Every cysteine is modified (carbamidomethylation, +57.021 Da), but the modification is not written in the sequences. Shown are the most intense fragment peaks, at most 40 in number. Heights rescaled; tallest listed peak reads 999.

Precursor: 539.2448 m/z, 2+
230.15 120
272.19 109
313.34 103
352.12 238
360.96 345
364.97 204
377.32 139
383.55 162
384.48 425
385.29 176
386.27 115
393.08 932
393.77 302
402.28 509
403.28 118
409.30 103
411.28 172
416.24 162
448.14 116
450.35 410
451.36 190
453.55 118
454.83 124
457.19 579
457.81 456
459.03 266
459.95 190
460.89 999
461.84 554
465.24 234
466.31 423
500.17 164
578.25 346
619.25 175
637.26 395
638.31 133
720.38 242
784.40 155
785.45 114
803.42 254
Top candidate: IDRDHM(+15.99)M(+15.99)K, probability 0.95
PTMs: oxidation on M6 and oxidation on M7; Monoisotopic mass: 1076.4743 Da; Precursor mass error: +0.7 ppm; Share of listed intensity explained: 16%; Bond coverage: 4 of 7; Order not shown by the fragments: I1-D4
Ion assignments:
b7²⁺	466.31
b5	637.26
y4	578.25
b5-H2O	619.25
b4	500.17
b6	784.40
b5 isotope	638.31

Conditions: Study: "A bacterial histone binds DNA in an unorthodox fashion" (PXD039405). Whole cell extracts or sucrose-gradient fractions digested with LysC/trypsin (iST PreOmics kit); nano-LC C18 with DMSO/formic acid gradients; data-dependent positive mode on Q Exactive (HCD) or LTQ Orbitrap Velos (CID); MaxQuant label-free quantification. The proteins underwent trypsin digestion. The spectra were recorded with CID fragmentation. Fragments were measured at unit resolution, so match them within 0.5 m/z.